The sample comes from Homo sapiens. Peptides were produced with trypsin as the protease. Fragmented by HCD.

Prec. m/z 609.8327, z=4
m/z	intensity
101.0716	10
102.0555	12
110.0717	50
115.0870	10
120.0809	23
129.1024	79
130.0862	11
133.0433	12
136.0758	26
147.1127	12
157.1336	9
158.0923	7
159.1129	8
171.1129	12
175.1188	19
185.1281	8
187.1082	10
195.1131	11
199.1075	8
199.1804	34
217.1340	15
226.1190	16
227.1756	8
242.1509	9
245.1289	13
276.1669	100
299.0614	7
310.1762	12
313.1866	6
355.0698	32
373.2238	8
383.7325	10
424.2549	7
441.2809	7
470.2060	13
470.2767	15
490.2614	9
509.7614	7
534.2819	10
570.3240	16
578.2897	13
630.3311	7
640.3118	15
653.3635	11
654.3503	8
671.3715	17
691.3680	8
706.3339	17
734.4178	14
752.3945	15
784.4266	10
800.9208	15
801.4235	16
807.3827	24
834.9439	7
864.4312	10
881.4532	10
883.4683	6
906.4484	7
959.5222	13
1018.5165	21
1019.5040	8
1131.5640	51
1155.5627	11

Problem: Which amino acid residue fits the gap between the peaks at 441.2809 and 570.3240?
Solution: The spacing comes out at 129.0431. That corresponds to glutamate (E), residue mass 129.0426.

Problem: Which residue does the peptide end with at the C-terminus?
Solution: Lysine (K).

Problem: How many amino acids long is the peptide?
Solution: Its length is 21 residues.

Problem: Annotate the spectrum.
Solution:
- 147.1127: y1
- 310.1762: y2
- 470.2060: y3
- 640.3118: y5
- 881.4532: y7
- 1018.5165: y8
- 509.7614: y8(2+)
- 1155.5627: y9
- 578.2897: y9(2+)
- 691.3680: y11(2+)
- 784.4266: y13(2+)
- 834.9439: y14(2+)
- 883.4683: y15(2+)
- 441.2809: b4
- 570.3240: b5
- 671.3715: b6
- 129.1024: y1-H2O
- 130.0862: y1-NH3
- 864.4312: y7-NH3
- 424.2549: b4-NH3
- 653.3635: b6-H2O
- 654.3503: b6-NH3
- 313.1866: internal-ALQ
- 101.0716: imm Q
- 102.0555: imm E
- 110.0717: imm H
- 133.0433: imm C(cam)
- 136.0758: imm Y

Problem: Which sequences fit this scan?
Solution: KALQETPTSVLLHHQIGLC[Carbamidomethyl]YK [99%]

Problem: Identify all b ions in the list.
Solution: b4, b5 and b6.

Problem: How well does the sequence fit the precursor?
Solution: By calculation the m/z is 609.8322, which means an error of +0.9 ppm.

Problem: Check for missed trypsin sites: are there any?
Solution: 1; cleavage was missed after K1.

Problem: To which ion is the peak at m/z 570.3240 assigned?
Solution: The peak at m/z 570.3240 comes from b5, that is, the first 5 residues (KALQE), charge 1+.